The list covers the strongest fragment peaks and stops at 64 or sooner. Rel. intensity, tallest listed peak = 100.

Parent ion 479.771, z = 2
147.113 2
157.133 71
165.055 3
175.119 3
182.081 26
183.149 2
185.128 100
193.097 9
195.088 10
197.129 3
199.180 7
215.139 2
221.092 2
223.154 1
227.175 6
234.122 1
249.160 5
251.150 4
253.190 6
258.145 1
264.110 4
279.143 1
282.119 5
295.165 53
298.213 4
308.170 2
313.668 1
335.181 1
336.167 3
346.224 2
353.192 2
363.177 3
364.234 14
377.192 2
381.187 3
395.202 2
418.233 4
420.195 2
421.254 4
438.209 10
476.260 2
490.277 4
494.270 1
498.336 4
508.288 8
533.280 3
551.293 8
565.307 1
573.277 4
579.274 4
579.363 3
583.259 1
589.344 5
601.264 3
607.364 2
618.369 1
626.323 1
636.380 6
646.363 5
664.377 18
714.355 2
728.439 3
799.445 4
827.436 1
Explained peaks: 295.165 = y2+ +YL | 227.175 = b2+ +IL | 364.234 = b3+ +H | 421.254 = b4+ +G | 508.288 = b5+ +S | 664.377 = b7+ +VG | 827.436 = b8+ +Y | 714.355 = y7-H2O+ | 346.224 = b3-H2O+ | 490.277 = b5-H2O+ | 589.344 = b6-H2O+ | 646.363 = b7-H2O+ | 199.180 = a2+ | 636.380 = a7+ | 799.445 = a8+ | 264.110 = internal-HGS-H2O | 282.119 = internal-HGS | 308.170 = internal-LHG | 381.187 = internal-HGSV | 395.202 = internal-LHGS
Possible sequences:
#1 ILHGSVGYL, probability 0.99
Modified residues: none
Chemical formula: C45H71N11O12
Calculated mass: 957.5284 Da
Matched intensity: 32%
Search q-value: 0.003
Protein: Mediator of RNA polymerase II transcription subunit 1 (MED1, Q15648)
Protein's organism: Homo sapiens
Observed mass: 957.527 Da
Order not fixed by the main ion series: V6-G7

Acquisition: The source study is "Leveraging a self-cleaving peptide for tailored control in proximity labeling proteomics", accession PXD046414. Species sampled: Homo sapiens. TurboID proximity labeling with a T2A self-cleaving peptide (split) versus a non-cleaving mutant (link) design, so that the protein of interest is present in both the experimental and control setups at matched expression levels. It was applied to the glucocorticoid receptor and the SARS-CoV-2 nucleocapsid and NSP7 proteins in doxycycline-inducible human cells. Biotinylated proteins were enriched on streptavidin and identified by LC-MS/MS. The sample: material: cells; extract: streptavidin pull-down of biotinylated proteins. Digestion protease: trypsin. Note that the instrument was Q Exactive HF. Fragment peaks have been charge-reduced to 1+ wherever their charge could be determined.